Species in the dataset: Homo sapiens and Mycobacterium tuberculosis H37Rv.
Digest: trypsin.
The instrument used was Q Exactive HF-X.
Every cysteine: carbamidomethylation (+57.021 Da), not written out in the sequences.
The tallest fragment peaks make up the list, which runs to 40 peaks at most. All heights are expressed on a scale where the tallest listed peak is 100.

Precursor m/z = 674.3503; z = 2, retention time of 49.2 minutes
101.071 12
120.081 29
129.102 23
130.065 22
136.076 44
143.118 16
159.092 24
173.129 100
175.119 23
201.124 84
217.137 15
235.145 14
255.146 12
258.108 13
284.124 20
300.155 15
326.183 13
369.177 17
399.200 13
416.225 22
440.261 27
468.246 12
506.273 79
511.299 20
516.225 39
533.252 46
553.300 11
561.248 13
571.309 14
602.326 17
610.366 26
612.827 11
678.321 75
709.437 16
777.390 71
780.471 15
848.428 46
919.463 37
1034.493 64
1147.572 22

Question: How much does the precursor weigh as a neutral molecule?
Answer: Take the m/z, subtract 1.00728, multiply what remains by 2, and you get 1346.686 Da.

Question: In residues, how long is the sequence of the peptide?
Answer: A total of 13 residues.

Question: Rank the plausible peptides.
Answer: SLLDAAVGDYPAR, confident, 99%

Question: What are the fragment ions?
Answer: 136.076 is imm Y, 173.129 is a2, 175.119 is y1, 201.124 is b2, 258.108 is int. DAA, 300.155 is int. LDA, 326.183 is y3-NH3, 506.273 is y4, 553.300 is b6-H2O, 571.309 is b6, 678.321 is y6, 777.390 is y7, 848.428 is y8, 919.463 is y9, 1034.493 is y10, 1147.572 is y11

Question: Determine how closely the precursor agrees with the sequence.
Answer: From the calculated m/z, 674.3488, an error of +2.2 ppm follows.